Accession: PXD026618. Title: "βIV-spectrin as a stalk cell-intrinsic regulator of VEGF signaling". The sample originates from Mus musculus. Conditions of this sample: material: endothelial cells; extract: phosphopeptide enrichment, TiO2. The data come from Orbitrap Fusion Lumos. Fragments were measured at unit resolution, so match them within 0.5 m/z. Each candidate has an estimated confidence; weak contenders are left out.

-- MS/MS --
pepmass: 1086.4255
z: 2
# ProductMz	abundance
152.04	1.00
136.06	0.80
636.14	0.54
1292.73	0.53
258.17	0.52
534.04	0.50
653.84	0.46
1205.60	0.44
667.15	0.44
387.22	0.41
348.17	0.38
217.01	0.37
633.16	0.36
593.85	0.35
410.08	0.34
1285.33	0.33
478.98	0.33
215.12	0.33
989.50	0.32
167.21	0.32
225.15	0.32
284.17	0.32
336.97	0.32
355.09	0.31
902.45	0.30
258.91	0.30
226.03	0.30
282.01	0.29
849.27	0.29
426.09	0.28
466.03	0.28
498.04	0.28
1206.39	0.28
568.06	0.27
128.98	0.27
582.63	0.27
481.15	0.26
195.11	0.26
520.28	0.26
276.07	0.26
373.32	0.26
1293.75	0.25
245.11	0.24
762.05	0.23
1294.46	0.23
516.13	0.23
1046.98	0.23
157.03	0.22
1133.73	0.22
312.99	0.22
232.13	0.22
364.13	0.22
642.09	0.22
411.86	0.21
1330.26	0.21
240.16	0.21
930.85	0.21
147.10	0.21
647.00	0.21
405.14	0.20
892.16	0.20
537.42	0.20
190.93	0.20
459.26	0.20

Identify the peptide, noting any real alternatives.
DEGGS(ph)PEGASPSTASEVEEEK - strong; else DEGGSPEGAS(ph)PSTASEVEEEK - very weak
Positional isomers that this scan does not fully resolve.

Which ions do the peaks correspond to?
147.10  y1
276.07  y2
405.14  y3
534.04  y4
633.16  y5
849.27  y7
1205.60  y11
1292.73  y12
647.00  y12 2+
245.11  b2
128.98  y1-H2O
516.13  y4-H2O
902.45  y8-H2O
284.17  b3-H2O
217.01  a2
498.04  a5
1293.75  y12 13C